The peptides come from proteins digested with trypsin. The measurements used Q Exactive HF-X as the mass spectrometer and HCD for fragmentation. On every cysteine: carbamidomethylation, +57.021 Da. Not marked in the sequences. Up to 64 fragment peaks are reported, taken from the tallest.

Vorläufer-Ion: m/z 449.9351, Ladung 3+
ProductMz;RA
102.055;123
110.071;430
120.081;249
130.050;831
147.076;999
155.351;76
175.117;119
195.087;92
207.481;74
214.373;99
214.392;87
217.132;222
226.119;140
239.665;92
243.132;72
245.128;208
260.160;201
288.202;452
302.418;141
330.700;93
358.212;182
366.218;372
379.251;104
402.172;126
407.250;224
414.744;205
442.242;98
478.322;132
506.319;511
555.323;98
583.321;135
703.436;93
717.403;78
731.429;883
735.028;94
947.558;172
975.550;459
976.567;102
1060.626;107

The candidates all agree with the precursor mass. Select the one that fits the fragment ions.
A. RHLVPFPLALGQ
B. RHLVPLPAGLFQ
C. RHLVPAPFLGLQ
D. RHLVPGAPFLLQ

D, sequence RHLVPGAPFLLQ. Matched b and y ions: 3 for A, 3 for B, 4 for C and 9 for D.

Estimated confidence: 99%
Peak assignments: 147.08 -> y_1, 260.16 -> y_2, 407.25 -> b_3, 506.32 -> b_4, 330.70 -> b_6++, 731.43 -> b_7, 366.22 -> b_7++, 414.74 -> b_8++, 975.55 -> b_9, 130.05 -> y_1-NH3, 243.13 -> y_2-NH3, 379.25 -> a_3, 478.32 -> a_4, 703.44 -> a_7, 947.56 -> a_9, 217.13 -> internal PF-CO, 226.12 -> internal PGA, 245.13 -> internal PF, 358.21 -> internal PFL, 583.32 -> internal PGAPFL, 110.07 -> Imm-H, 120.08 -> Imm-F